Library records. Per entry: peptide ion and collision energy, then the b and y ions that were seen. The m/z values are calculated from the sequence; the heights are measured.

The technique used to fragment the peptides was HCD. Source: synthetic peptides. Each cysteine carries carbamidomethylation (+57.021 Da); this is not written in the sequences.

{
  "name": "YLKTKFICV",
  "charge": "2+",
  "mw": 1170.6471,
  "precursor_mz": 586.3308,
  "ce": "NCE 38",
  "ions": {"278.117": [100, "y2"], "895.507": [39, "y7"], "767.412": [23, "y6"], "506.297": [15, "b4"], "666.364": [15, "y5"], "277.155": [14, "b2"], "781.461": [13, "b6"], "118.086": [10, "y1"], "1008.591": [9, "y8"], "894.545": [7, "b7"], "405.250": [7, "b3"], "538.269": [6, "y4"], "391.201": [5, "y3"], "634.392": [4, "b5"], "448.257": [4, "y7++"], "504.799": [2, "y8++"]}
}

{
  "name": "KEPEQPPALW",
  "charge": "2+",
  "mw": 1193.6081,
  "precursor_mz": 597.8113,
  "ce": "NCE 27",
  "ions": {"990.525": [100, "b9"], "205.097": [72, "y1"], "583.324": [69, "y5"], "877.441": [63, "b8"], "612.299": [40, "b5"], "318.181": [30, "y2"], "439.224": [7, "b8++"], "937.478": [7, "y8"], "403.706": [6, "b7++"], "495.766": [6, "b9++"], "486.271": [6, "y4"], "709.352": [5, "b6"], "484.240": [4, "b4"], "258.145": [4, "b2"], "806.404": [1, "b7"], "306.653": [1, "b5++"]}
}

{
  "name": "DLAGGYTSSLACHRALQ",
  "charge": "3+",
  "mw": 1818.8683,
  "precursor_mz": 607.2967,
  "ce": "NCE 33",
  "ions": {"229.118": [100, "b2"], "796.386": [70, "y15++"], "855.425": [67, "y7"], "760.867": [61, "y14++"], "784.388": [39, "y6"], "1142.573": [34, "y10"], "622.314": [32, "y11++"], "1055.542": [27, "y9"], "968.509": [25, "y8"], "624.358": [22, "y5"], "147.076": [21, "y1"], "732.357": [19, "y13++"], "571.790": [18, "y10++"], "487.299": [17, "y4"], "1243.621": [15, "y11"], "703.846": [13, "y12++"], "300.155": [12, "b3"], "528.274": [8, "y9++"], "484.758": [5, "y8++"], "428.216": [4, "y7++"], "260.160": [3, "y2"], "357.177": [2, "b4"]}
}

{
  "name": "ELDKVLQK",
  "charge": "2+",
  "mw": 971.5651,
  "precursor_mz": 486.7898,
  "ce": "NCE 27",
  "ions": {"147.113": [100, "y1"], "730.446": [68, "y6"], "422.269": [58, "y7++"], "388.255": [46, "y3"], "365.727": [33, "y6++"], "275.171": [33, "y2"], "243.134": [27, "b2"], "308.213": [24, "y5++"], "615.419": [22, "y5"], "585.324": [14, "b5"], "826.467": [14, "b7"], "698.408": [13, "b6"], "486.256": [8, "b4"], "358.161": [5, "b3"], "843.530": [4, "y7"], "349.708": [1, "b6++"]}
}

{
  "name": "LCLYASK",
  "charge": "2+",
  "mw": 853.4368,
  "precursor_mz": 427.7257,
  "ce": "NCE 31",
  "ions": {"581.329": [100, "y5"], "741.360": [92, "y6"], "274.122": [51, "b2"], "468.245": [45, "y4"], "305.182": [34, "y3"], "234.145": [29, "y2"], "147.113": [25, "y1"], "371.184": [14, "y6++"], "387.206": [6, "b3"]}
}

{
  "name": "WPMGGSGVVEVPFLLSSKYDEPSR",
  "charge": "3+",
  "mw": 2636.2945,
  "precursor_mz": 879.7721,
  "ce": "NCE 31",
  "ions": {"1538.785": [100, "y13"], "1068.496": [95, "y9"], "488.246": [89, "y4"], "769.896": [88, "y13++"], "359.204": [66, "y3"], "1181.580": [64, "y10"], "766.337": [62, "y6"], "1000.456": [49, "b10"], "1099.524": [46, "b11"], "981.464": [44, "y8"], "894.432": [30, "y7"], "871.413": [29, "b9"], "1294.664": [28, "y11"], "772.345": [27, "b8"], "175.119": [27, "y1"], "284.139": [26, "b2"], "415.180": [25, "b3"], "933.486": [21, "y16++"], "603.273": [21, "y5"], "819.430": [20, "y14++"], "647.836": [18, "y11++"], "591.293": [17, "y10++"], "534.751": [17, "y9++"], "883.952": [16, "y15++"], "1343.645": [14, "b13"], "1112.068": [14, "y21++"], "1441.732": [13, "y12"], "721.370": [12, "y12++"], "1177.589": [10, "y22++"], "1011.531": [10, "y18++"], "1637.853": [10, "y14"], "983.020": [7, "y17++"], "491.235": [7, "y8++"], "1226.115": [6, "y23++"], "673.276": [5, "b7"], "447.719": [4, "y7++"], "1865.964": [4, "y16"], "1766.896": [4, "y15"]}
}

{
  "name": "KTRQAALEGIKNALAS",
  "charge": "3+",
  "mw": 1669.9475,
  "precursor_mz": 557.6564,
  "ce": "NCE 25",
  "ions": {"747.941": [100, "b14++"], "783.460": [72, "b15++"], "177.087": [34, "y2"], "106.050": [28, "y1"], "691.399": [27, "b13++"], "449.759": [25, "b8++"], "385.238": [20, "b7++"], "534.812": [13, "b10++"], "773.452": [11, "y8"], "598.859": [9, "b11++"], "769.468": [7, "b7"], "478.270": [7, "b9++"], "656.384": [7, "b6"], "771.934": [6, "y15++"], "328.696": [6, "b6++"], "902.494": [5, "y9"], "603.346": [5, "y6"], "655.881": [4, "b12++"], "508.293": [4, "y10++"], "1068.616": [3, "b10"], "585.347": [2, "b5"], "898.510": [2, "b8"], "716.430": [2, "y7"], "1015.578": [1, "y10"], "386.251": [1, "b3"], "290.171": [1, "y3"], "955.532": [1, "b9"], "451.751": [1, "y9++"], "721.410": [1, "y14++"], "293.177": [1, "b5++"]}
}

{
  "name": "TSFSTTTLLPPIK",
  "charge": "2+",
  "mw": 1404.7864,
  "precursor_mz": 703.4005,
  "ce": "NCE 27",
  "ions": {"454.302": [100, "y4"], "1070.646": [25, "y10"], "882.566": [18, "y8"], "983.614": [16, "y9"], "781.518": [13, "y7"], "567.386": [11, "y5"], "189.087": [11, "b2"], "1217.714": [11, "y11"], "680.471": [7, "y6"], "357.250": [5, "y3"], "336.155": [4, "b3"], "147.113": [4, "y1"], "423.187": [3, "b4"], "952.499": [2, "b9"], "839.415": [2, "b8"], "609.361": [2, "y11++"], "1304.746": [1, "y12"], "524.235": [1, "b5"], "625.283": [1, "b6"], "260.197": [1, "y2"], "726.330": [1, "b7"], "492.310": [1, "y9++"], "1259.688": [1, "b12"], "1049.551": [1, "b10"], "1146.604": [1, "b11"], "652.877": [1, "y12++"]}
}

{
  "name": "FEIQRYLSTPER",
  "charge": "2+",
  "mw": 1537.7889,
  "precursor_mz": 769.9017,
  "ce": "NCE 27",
  "ions": {"631.846": [100, "y10++"], "175.119": [72, "y1"], "1364.684": [61, "b11"], "1138.589": [28, "b9"], "401.214": [20, "y3"], "865.441": [18, "y7"], "589.294": [16, "y5"], "277.118": [13, "b2"], "674.362": [13, "b5"], "702.378": [11, "y6"], "950.509": [9, "b7"], "502.262": [7, "y4"], "1037.542": [6, "b8"], "511.275": [5, "y8++"]}
}

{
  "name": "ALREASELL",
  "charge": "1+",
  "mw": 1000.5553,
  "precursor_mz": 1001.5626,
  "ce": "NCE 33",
  "ions": {"757.384": [100, "b7"], "870.468": [45, "b8"], "341.230": [36, "b3"], "470.272": [31, "b4"], "185.128": [22, "b2"], "817.441": [19, "y7"]}
}

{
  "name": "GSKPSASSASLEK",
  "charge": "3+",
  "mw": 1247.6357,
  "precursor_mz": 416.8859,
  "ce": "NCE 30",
  "ions": {"476.271": [100, "y4"], "634.341": [78, "y6"], "547.309": [75, "y5"], "147.113": [55, "y1"], "276.155": [51, "y2"], "528.278": [49, "b6"], "721.373": [35, "y7"], "389.239": [28, "y3"], "457.241": [27, "b5"], "440.225": [18, "y9++"], "615.310": [12, "b7"], "702.342": [11, "b8"], "145.061": [9, "b2"], "488.751": [7, "y10++"], "229.124": [5, "b5++"], "274.158": [5, "y5++"], "273.156": [4, "b3"]}
}

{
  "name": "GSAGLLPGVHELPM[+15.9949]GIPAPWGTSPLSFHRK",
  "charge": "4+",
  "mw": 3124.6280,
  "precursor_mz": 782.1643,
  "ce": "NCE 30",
  "ions": {"790.920": [100, "y14++"], "876.457": [89, "y24+++"], "706.875": [82, "y12++"], "386.203": [34, "b5"], "914.151": [31, "y25+++"], "633.330": [29, "y17+++"], "998.017": [22, "y18++"], "273.119": [20, "b4"], "499.287": [17, "b6"], "971.542": [16, "y8"], "884.510": [16, "y7"], "1412.743": [15, "y12"], "999.019": [13, "b20++"], "1580.833": [13, "y14"], "665.680": [12, "y18+++"], "773.408": [12, "b16++"], "1129.611": [10, "y10"], "970.853": [9, "y27+++"], "145.061": [8, "b2"], "742.394": [7, "y13++"], "442.759": [7, "y7++"], "1131.616": [7, "b12"], "792.076": [6, "y21+++"], "1054.559": [6, "y19++"], "216.098": [6, "b3"], "440.273": [6, "y3"], "565.309": [6, "y10++"], "565.311": [6, "y15+++"], "716.866": [6, "b15++"], "1072.590": [5, "y9"], "658.349": [5, "y11++"], "1315.691": [5, "y11"], "674.373": [5, "y5"], "471.586": [5, "y12+++"], "875.973": [5, "y16++"], "1023.543": [4, "y29+++"], "1187.610": [4, "y21++"], "486.275": [4, "y8++"], "1119.080": [4, "y20++"], "587.341": [4, "y4"], "527.616": [3, "y14+++"], "147.113": [3, "y1"], "949.491": [3, "y17++"], "303.214": [3, "y2"], "994.532": [3, "y28+++"], "844.106": [2, "y23+++"], "1483.781": [2, "y13"], "536.799": [2, "y9++"], "703.375": [2, "y19+++"], "688.356": [2, "b14++"], "294.174": [1, "y4++"], "566.311": [1, "b12++"]}
}

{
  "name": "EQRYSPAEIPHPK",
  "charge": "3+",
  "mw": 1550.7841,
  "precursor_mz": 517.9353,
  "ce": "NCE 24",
  "ions": {"478.277": [100, "y4"], "720.404": [44, "y6"], "444.751": [39, "y8++"], "961.437": [38, "b8"], "481.222": [32, "b8++"], "664.305": [32, "b5"], "244.166": [22, "y2"], "591.361": [20, "y5"], "416.701": [17, "b7++"], "791.441": [16, "y7"], "888.494": [12, "y8"], "381.182": [11, "b6++"], "832.395": [10, "b7"], "296.184": [8, "y5++"], "239.642": [8, "y4++"], "332.656": [7, "b5++"], "537.764": [7, "b9++"], "654.820": [6, "b11++"], "1074.521": [4, "b9"], "381.224": [4, "y3"], "647.849": [4, "y11++"], "360.706": [3, "y6++"], "577.273": [2, "b4"], "488.267": [1, "y9++"], "703.347": [1, "b12++"], "147.113": [1, "y1"], "289.140": [1, "b4++"], "711.878": [1, "y12++"], "414.210": [1, "b3"], "586.291": [1, "b10++"]}
}